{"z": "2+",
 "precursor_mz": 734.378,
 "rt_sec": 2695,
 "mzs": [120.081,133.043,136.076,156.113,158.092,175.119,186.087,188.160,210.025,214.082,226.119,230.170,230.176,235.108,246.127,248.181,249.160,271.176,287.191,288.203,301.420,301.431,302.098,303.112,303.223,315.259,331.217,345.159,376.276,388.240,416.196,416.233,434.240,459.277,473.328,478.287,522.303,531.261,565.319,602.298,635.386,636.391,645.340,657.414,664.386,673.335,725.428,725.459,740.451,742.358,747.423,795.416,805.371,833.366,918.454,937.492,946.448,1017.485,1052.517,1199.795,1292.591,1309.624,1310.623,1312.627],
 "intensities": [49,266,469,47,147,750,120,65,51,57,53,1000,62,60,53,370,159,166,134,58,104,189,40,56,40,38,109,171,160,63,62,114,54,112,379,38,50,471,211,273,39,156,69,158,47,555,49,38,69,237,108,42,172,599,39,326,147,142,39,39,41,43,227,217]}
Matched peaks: 175.12 = y1 +R, 288.20 = y2 +I, 522.30 = y4 +AY, 635.39 = y5 +I, 795.42 = y6 +C[+57.0215], 937.49 = y8 +AA, 1052.52 = y9 +D, 287.19 = b1 +[+229.1629]-G, 416.23 = b2 +E, 531.26 = b3 +D, 602.30 = b4 +A, 673.34 = b5 +A, 833.37 = b6 +C[+57.0215], 946.45 = b7 +I, 1017.49 = b8 +A, 158.09 = y1-NH3, 271.18 = y2-NH3, 434.24 = y3-NH3, 388.24 = a2, 645.34 = a5, 805.37 = a6, 918.45 = a7, 235.11 = int(AY), 303.11 = int(AAC[+57.0215]), 345.16 = int(AC[+57.0215]I), 416.20 = int(AAC[+57.0215]I), 133.04 = imm. C(cam), 136.08 = imm. Y, 230.17 = cleaved tag
Possible peptides:
1. [+229.1629]-GEDAAC[+57.0215]IAYIR, probability 99%
Modifications: a TMT 6/10/11-plex tag on the N-terminus and carbamidomethylation on C6 | Elemental formula: C60[13C]4H103N16[15N]O20S | Calculated mass: 1466.7391 Da | Share of listed intensity explained: 62% | Cleavages seen: 10 of 10 | Order not shown by the fragments: none

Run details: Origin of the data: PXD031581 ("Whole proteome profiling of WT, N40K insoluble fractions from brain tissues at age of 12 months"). The sample was taken from Mus musculus. Sample details: run type: fraction series; material: hippocampus; time: 12 months of age; extract: RIPA-insoluble fraction (8 M urea, 2% SDS); tmt mix: wild type and N40K transgenic; fraction: 29. Peptides were generated by digestion with trypsin. Run on Q Exactive HF, fragmented with HCD.